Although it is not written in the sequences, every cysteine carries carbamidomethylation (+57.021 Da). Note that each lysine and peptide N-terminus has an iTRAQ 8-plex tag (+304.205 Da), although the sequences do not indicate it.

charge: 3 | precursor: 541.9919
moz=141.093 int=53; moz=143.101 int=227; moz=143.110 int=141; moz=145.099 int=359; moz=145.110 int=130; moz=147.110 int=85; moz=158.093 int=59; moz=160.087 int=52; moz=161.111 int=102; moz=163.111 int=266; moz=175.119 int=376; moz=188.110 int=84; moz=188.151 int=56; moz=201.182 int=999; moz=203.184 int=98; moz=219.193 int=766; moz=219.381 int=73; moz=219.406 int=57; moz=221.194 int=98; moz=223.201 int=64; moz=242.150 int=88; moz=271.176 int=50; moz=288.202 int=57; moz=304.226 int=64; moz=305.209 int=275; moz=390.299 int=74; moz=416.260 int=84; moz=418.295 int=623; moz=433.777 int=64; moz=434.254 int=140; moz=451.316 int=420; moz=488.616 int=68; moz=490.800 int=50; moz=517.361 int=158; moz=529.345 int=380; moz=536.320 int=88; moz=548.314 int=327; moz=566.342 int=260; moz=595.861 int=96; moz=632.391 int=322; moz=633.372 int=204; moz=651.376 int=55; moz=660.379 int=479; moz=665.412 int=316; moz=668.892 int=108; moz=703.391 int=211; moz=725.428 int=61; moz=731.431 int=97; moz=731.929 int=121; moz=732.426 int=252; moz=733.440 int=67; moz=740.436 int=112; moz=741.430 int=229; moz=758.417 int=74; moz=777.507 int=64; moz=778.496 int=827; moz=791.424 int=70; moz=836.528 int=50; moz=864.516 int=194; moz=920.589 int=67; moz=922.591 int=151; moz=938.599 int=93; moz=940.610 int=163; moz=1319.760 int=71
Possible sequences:
- EKNDLGALR (prob. 99%)
Monoisotopic mass: 1622.9565 Da
Error: -1.6 ppm
Share of listed intensity explained: 23%
Backbone bonds with an ion: 8 of 8
Protein match: Signal peptidase complex subunit 3 (C7M84_007225, A0A423TCW6)
Position in protein: 59-67
Observed mass: 1622.954 Da
Stretches of unproven order: none
Annotated peaks: 158.093 is y1-NH3; 175.119 is y1; 242.150 is LGA internal; 271.176 is y2-NH3; 288.202 is y2; 416.260 is y4; 433.777 is b2²⁺; 434.254 is b1; 490.800 is b3²⁺; 529.345 is y5; 536.320 is p-NH3³⁺; 548.314 is b4²⁺; 595.861 is y8²⁺; 633.372 is b6²⁺; 660.379 is b7-NH3²⁺; 668.892 is b7²⁺; 725.428 is b8²⁺; 758.417 is y7

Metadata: The origin of the sample is Penaeus vannamei. The sample: material: hepatopancreas; treatment: white spot syndrome virus infection; time: 12 h post infection. Peptides were generated by digestion with trypsin. Note that the instrument was Q Exactive HF.